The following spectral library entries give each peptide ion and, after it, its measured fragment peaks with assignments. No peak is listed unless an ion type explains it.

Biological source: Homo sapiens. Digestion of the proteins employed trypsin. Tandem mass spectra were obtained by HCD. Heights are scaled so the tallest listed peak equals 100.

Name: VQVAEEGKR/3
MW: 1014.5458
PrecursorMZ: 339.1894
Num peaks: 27
143.118 21 int VA-CO
158.093 8 y1-NH3
171.113 14 int VA
173.092 15 int AE-CO
175.119 65 y1
186.124 7 int GK
200.140 28 a2
201.087 20 int AE
210.124 9 b2-H2O
211.108 16 b2-NH3
228.134 18 b2
236.138 8 y4-H2O++
300.659 20 y5-H2O++
303.214 6 y2
309.664 7 y5++
345.183 16 y6++
360.236 48 y3
449.741 17 y8-H2O++
450.235 8 y8-NH3++
471.267 7 y4-H2O
489.278 67 y4
600.311 10 y5-H2O
618.321 57 y5
671.346 6 y6-H2O
672.331 7 y6-NH3
689.358 100 y6
788.427 7 y7
Confidence in the match: 0.99

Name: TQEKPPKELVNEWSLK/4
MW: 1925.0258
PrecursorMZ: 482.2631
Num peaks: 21
102.055 23 imm(E)
129.103 92 y1-H2O
130.087 40 y1-NH3
147.113 69 y1
159.092 71 imm(W)
212.103 14 b2-H2O
230.114 64 b2
258.645 13 y4-NH3++
260.197 34 y2
323.208 13 int KPP
347.229 100 y3
359.156 17 b3
469.752 11 b8++
526.293 11 b9++
533.309 62 y4
565.337 12 int PPKEL
644.340 19 y5-H2O
662.351 35 y5
664.408 13 int PPKELV
720.398 13 y12++
776.394 34 y6
Confidence in the match: 0.99

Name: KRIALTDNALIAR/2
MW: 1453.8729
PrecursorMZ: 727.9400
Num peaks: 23
175.119 53 y1
185.128 13 int IA
229.129 14 y2-NH3
246.156 9 y2
268.176 24 b2-NH3
285.203 21 b2
492.285 17 b9++
548.828 20 b10++
657.404 85 y6
663.895 21 y12++
718.936 25 precursor-H2O++
719.431 100 precursor-NH3++
772.429 10 y7
798.482 76 b7
873.480 21 y8
983.561 11 b9
986.563 18 y9
1057.599 35 y10
1096.648 21 b10
1170.683 59 y11
1209.730 14 b11
1252.771 11 a12
1280.769 22 b12
Confidence in the match: 0.99

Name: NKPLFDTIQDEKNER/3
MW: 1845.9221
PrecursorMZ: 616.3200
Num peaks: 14
226.118 63 b2-NH3
243.146 14 b2
473.238 20 int PLFD
566.781 13 y9++
624.295 23 y10++
675.341 18 y5
697.829 37 y11++
790.371 18 y6
802.898 100 y13++
918.416 19 y7
1031.519 14 y8
1132.551 25 y9
1247.580 18 y10
1394.652 16 y11
Confidence in the match: 0.90